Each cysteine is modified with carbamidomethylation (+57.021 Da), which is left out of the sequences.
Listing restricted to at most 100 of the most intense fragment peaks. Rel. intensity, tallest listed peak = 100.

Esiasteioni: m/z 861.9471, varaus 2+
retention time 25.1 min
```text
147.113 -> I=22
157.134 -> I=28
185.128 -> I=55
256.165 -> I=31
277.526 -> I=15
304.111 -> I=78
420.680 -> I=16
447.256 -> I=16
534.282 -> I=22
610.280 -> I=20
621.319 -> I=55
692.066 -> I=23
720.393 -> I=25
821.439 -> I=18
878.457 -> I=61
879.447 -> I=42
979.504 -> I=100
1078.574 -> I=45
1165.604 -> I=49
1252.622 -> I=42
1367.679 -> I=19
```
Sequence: LAATNSSVTGTVSSSNVK
ID confidence: 0.99
Modified residues: none | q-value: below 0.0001 | Protein: Treacle ribosome biosis factor 1 (TCOF1, E1BHU1) | Protein's organism: Bos taurus | Observed mass: 1721.880 Da | Order not fixed by the main ion series: L1-A2, T4-S6, S15-V17
Marked peaks:
147.113  y1
157.134  a2
185.128  b2
256.165  b3
447.256  y4
534.282  y5
621.319  y6
720.393  y7
821.439  y8
878.457  y9
979.504  y10
1078.574  y11
1165.604  y12

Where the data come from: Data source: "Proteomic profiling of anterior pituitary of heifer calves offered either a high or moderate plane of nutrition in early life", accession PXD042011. Sample: Bos taurus. Recorded for this sample: material: anterior pituitary; treatment: high plane of nutrition; time: 21 weeks of age. The digestion used trypsin. The spectra come from Q Exactive HF, and fragmentation was by HCD.